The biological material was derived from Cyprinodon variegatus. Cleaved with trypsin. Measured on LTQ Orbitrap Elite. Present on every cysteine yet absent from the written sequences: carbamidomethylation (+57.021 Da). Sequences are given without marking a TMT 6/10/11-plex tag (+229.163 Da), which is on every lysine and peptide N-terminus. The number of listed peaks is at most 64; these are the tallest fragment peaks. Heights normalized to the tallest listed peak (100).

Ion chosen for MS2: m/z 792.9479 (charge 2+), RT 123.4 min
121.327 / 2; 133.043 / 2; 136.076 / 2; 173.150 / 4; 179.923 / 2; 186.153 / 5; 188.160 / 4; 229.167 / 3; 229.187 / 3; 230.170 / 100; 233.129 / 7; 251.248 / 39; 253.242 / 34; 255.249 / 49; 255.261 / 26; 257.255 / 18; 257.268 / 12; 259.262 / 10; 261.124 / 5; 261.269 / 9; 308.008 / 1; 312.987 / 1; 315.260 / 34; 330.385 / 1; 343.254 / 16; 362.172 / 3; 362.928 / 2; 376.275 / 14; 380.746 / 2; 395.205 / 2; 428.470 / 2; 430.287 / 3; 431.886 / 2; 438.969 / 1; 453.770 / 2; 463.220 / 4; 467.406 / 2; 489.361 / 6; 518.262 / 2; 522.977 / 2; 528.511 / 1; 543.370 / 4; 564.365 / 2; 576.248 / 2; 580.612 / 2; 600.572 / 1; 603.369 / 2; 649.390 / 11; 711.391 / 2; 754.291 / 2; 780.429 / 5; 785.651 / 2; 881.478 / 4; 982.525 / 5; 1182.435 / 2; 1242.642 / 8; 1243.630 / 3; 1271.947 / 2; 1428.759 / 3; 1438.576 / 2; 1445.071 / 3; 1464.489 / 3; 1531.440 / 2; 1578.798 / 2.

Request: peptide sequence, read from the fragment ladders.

The precursor ion at m/z 792.9479 carries charge 2+, so its neutral mass is 1583.881 Da.

y series, C-terminal end first, starting from the mass of water plus a proton (19.018):
y1 376.275: +357.257 = K(+229.16)
y2 489.361: +113.086 = L/I
y3 649.390: +160.029 = C(+57.02)
y4 780.429: +131.039 = M
y5 881.478: +101.049 = T
y6 982.525: +101.047 = T
y8 1242.642: +260.117 = tentatively L/I + M(+15.99), or P + Y, order unknown
What is left from the last y ion to MH+: 342.25 = L/I with the terminal +229.16

With a proton (1.007) as the starting point, the b ladder from the N-terminus reads:
b1 343.254: +342.247 = L/I with the terminal +229.16
b3 603.369: +260.115 = tentatively L/I + M(+15.99), or P + Y, order unknown

Reading, N- to C-terminus: L<260.115>TTMCLK (unresolved stretches are given as masses). L is written for L/I.

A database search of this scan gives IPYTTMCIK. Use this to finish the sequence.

- PY: calculated 260.116, observed 260.115
Its calculated mass is 1583.882 Da, and the precursor gives 1583.881.

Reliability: confident
Assigned peaks: tag ion 230.170; a1 315.260; b1 343.254; y1 376.275; y3 649.390; y8 1242.642; y2 489.361; y4 780.429; y6 982.525; y5 881.478; PYTT internal 463.220; PYT internal 362.172; imm(C(cam)) 133.043; b3 603.369; PYTTMC internal 754.291; imm(Y) 136.076